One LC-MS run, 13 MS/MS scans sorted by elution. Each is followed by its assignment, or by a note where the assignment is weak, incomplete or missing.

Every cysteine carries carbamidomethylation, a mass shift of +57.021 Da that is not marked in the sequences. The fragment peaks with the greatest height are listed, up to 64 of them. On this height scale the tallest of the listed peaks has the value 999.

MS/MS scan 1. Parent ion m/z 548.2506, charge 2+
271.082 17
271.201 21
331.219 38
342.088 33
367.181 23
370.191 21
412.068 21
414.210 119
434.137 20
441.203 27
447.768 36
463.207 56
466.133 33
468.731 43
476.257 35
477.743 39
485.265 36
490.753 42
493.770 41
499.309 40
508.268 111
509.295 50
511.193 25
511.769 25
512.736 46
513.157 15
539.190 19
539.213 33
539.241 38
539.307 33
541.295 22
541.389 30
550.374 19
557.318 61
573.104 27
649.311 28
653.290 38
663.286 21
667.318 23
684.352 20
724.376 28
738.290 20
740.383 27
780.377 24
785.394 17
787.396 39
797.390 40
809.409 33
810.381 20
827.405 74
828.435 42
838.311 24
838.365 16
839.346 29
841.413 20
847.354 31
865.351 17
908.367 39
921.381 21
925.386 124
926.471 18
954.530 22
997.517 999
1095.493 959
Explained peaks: 331.219 y2, 557.318 y4, 838.365 y7, 925.386 y8, 463.207 y8 2+, 512.736 y9 2+, 539.190 b6, 921.381 b9, 539.307 y4-H2O, 740.383 y7-H3PO4, 827.405 y8-H3PO4, 908.367 y8-NH3, 414.210 y8-H3PO4 2+, 926.471 y9-H3PO4, 441.203 b6-H3PO4, 667.318 b8-H3PO4, 511.193 a6, 539.241 prec-H2O 2+
Matches:
#1 AVSGGS(ph)PERR (95%)
Formula: C40H71N16O18P
Explained intensity: 20%
Cleavages seen: 6 of 9
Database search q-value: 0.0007
Taxon: Homo sapiens

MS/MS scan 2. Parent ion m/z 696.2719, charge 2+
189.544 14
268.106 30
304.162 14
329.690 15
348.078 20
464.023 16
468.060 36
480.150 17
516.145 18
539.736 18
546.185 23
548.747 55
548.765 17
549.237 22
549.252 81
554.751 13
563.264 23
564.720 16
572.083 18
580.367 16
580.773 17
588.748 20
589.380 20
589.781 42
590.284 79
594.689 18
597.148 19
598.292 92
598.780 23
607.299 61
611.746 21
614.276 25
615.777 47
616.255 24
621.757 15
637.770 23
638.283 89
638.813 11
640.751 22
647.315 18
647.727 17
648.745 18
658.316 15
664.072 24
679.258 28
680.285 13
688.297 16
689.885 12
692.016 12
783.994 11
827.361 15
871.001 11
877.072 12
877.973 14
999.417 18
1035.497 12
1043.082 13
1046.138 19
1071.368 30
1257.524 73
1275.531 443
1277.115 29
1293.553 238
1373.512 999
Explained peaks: 304.162 y2, 329.690 y5 2+, 999.417 y8, 548.747 y9 2+, 480.150 b4, 539.736 y9-H2O 2+, 1071.368 b9-NH3
Matches:
#1 QS(ph)PSSS(ph)PTRER (55%)
#2 QS(ph)PSS(ph)SPTRER (20%)
#3 QS(ph)PSSSPT(ph)RER (10%)
Too few site-determining ions to place the modification firmly.
Taxon: Homo sapiens

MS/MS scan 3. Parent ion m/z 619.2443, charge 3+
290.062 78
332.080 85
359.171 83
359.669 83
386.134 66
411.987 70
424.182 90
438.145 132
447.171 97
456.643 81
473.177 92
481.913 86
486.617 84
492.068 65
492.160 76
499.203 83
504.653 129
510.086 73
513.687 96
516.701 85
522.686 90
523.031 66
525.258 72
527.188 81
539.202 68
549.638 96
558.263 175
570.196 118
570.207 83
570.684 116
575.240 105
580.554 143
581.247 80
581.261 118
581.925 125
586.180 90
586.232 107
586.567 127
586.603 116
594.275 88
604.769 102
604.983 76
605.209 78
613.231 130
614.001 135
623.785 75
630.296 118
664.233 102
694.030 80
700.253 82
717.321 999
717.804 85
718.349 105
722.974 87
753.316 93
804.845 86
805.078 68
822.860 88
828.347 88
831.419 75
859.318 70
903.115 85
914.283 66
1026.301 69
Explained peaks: 630.296 y6, 717.321 y7, 359.171 y7 2+, 558.263 y11 2+, 1026.301 b9, 525.258 y5-H2O, 386.134 b4-H3PO4, 700.253 b7-H3PO4, 613.231 prec-H2O 3+
Matches:
#1 NSS(ph)DQEGNNISSSSGHR (45%)
#2 NS(ph)SDQEGNNISSSSGHR (45%)
Too few site-determining ions to place the modification firmly.
Taxon: Homo sapiens

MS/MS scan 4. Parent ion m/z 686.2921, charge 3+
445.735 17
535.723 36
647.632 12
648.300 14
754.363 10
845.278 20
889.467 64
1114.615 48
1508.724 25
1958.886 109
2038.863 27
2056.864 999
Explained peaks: 889.467 y9, 1114.615 y11, 754.363 y14 2+, 845.278 b8-H3PO4, 535.723 b10-H3PO4 2+, 2056.864 prec
Matches:
#1 HASSS(ph)PES(ph)PKPAPAPGSHR (35%)
#2 HAS(ph)SSPES(ph)PKPAPAPGSHR (10%)
#3 HASS(ph)SPES(ph)PKPAPAPGSHR (10%)
Too few site-determining ions to place the modification firmly.

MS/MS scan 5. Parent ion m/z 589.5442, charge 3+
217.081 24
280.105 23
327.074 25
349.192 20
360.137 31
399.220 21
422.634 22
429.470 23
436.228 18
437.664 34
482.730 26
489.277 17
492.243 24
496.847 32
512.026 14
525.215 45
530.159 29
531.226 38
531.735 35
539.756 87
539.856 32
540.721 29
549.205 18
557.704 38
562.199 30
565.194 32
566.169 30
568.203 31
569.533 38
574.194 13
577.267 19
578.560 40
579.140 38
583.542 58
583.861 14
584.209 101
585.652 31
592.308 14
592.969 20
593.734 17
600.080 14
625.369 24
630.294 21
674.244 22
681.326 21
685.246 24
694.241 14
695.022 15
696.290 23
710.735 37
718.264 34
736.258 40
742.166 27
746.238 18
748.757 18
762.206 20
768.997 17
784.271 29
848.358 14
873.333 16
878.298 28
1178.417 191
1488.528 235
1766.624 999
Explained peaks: 630.294 y6, 873.333 y7, 694.241 y10 2+, 1488.528 y11, 496.847 y11 3+, 685.246 y10-H2O 2+, 736.258 y11-NH3 2+, 583.542 prec-H2O 3+, 583.861 prec-NH3 3+, 1766.624 prec
Matches:
#1 DYTY(ph)RDY(ph)GHSSSR (85%)
Formula: C68H97N21O31P2
Explained intensity: 46%
Cleavages seen: 4 of 12

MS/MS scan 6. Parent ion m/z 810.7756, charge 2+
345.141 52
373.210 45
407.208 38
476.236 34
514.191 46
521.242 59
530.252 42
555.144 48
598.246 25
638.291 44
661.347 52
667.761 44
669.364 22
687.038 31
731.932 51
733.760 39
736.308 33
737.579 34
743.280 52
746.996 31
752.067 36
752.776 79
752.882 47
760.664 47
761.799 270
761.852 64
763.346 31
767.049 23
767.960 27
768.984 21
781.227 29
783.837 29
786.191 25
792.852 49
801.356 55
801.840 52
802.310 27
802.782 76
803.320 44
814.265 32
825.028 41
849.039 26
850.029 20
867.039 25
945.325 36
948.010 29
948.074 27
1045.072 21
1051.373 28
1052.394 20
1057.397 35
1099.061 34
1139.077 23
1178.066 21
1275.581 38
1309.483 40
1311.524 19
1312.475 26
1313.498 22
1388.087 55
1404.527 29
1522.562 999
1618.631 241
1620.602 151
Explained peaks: -
Matches: no reliable match

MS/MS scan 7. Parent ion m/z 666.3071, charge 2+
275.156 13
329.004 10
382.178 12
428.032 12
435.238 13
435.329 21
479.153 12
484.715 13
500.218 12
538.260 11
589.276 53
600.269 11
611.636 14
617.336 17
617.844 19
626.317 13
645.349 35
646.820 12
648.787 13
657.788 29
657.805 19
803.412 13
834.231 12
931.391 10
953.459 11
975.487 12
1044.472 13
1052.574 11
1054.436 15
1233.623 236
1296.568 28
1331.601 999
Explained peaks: 645.349 y6, 589.276 b5-H3PO4, 1054.436 b9-NH3, 657.788 prec-NH3 2+, 1331.601 prec
Matches:
#1 YREAS(ph)PLSSNK (60%)

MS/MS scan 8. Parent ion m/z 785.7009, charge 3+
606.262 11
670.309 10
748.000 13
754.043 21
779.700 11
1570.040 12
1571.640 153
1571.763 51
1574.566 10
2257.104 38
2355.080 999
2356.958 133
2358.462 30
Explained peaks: 606.262 b10 2+, 670.309 b11 2+, 779.700 prec-H2O 3+, 2355.080 prec
Matches:
#1 TRS(ph)PKS(ph)PTPVKPTEPCTPSK (20%)
#2 TRS(ph)PKSPT(ph)PVKPTEPCTPSK (10%)
#3 TRSPKS(ph)PT(ph)PVKPTEPCTPSK (10%)
Too few site-determining ions to place the modification firmly.

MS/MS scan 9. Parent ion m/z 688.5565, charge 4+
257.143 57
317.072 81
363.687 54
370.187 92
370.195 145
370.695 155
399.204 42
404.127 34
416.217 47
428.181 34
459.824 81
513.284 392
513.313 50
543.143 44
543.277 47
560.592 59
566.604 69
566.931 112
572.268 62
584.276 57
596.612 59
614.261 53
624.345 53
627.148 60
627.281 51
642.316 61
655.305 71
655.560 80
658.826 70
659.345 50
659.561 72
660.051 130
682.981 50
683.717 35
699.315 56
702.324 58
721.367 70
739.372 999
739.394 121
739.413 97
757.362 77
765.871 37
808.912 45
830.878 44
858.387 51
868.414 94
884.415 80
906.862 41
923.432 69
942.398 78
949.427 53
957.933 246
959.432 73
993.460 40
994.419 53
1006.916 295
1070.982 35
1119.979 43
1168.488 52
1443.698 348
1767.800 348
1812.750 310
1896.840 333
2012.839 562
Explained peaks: 513.284 y5, 257.143 y5 2+, 642.316 y6, 739.372 y7, 370.187 y7 2+, 868.414 y8, 1812.750 b17, 942.398 b18 2+, 2012.839 b19, 1006.916 b19 2+, 1119.979 b21 2+, 1168.488 b22 2+, 399.204 y4-NH3, 721.367 y7-H2O, 543.277 b10-H3PO4 2+, 957.933 b19-H3PO4 2+, 1070.982 b21-H3PO4 2+
Matches:
#1 RREEGPPPPS(ph)PDGASSDAEPEPPSGR (55%)
#2 RREEGPPPPSPDGASS(ph)DAEPEPPSGR (30%)
#3 RREEGPPPPSPDGAS(ph)SDAEPEPPSGR (5%)
Too few site-determining ions to place the modification firmly.
Taxon: Homo sapiens

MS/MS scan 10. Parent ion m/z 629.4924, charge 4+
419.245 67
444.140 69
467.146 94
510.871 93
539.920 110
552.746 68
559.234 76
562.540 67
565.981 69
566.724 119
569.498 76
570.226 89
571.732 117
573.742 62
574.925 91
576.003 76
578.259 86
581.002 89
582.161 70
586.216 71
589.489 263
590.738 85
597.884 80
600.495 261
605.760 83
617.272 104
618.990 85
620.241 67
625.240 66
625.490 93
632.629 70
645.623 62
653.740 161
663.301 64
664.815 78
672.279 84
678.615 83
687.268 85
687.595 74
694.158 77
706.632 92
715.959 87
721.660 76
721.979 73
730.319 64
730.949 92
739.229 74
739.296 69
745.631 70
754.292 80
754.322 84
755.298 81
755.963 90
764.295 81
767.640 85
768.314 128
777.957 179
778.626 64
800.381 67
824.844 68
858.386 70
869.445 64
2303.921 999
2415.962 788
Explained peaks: -
Matches: no confident match

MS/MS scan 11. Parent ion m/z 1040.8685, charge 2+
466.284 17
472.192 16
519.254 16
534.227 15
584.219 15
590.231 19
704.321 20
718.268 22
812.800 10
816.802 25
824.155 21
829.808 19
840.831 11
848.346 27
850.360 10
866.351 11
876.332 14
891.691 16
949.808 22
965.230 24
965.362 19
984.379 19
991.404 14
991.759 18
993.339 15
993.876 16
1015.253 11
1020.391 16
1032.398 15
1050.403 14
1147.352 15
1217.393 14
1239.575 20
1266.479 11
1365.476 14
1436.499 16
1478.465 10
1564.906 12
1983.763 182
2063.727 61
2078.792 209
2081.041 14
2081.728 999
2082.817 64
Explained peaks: -
Matches: no peptide assigned

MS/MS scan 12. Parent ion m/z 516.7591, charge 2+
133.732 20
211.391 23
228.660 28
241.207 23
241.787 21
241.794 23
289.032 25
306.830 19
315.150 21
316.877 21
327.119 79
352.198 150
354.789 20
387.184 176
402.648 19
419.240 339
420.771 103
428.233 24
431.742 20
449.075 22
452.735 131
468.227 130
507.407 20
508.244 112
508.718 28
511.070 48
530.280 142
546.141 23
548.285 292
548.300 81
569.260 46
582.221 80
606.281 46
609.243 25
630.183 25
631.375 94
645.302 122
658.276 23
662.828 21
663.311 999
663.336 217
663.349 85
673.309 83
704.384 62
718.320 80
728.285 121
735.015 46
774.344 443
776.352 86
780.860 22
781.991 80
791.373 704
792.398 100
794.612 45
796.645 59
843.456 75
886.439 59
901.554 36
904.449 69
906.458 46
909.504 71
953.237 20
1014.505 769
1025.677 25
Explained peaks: 419.240 y3, 548.285 y4, 663.311 y5, 791.373 y6, 904.449 y7, 452.735 y7 2+, 530.280 y4-H2O, 645.302 y5-H2O, 774.344 y6-NH3, 387.184 y6-H2O 2+, 886.439 y7-H2O, 352.198 b3-H2O, 728.285 b6-NH3, 508.244 prec-NH3 2+
Matches:
#1 QLQDEMLR (95%)
Formula: C42H73N13O15S
Explained intensity: 55%
Cleavages seen: 5 of 7
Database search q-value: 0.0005
Taxon: Homo sapiens

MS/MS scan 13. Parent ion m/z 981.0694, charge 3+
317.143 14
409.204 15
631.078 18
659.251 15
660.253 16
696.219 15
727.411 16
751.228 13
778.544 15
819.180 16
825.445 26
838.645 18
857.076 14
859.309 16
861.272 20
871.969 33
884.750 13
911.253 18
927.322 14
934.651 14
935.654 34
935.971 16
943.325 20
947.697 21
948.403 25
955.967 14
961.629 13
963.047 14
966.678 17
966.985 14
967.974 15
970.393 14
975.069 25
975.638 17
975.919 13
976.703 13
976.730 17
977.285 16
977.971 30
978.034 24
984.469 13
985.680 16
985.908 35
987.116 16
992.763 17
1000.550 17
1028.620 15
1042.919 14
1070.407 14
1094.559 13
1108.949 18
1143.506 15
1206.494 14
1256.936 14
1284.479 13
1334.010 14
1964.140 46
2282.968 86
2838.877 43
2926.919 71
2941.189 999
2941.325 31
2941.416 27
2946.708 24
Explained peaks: 1042.919 y19 2+, 2282.968 y21, 1206.494 y22 2+, 659.251 b6, 948.403 prec-H3PO4 3+, 975.069 prec-H2O 3+, 2941.189 prec
Matches:
#1 EGDVEEPTDDSLPTT(ph)GDAGGREPMEEK (20%)
#2 EGDVEEPTDDSLPT(ph)TGDAGGREPMEEK (20%)
#3 EGDVEEPTDDS(ph)LPTTGDAGGREPMEEK (15%)
Too few site-determining ions to place the modification firmly.

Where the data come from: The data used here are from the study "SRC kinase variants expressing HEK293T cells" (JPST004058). The specimen is from Homo sapiens. The sample: strain: HEK293T; material: cell lysate; extract: TiO2 phosphopeptide enrichment. Protease for the digest: trypsin.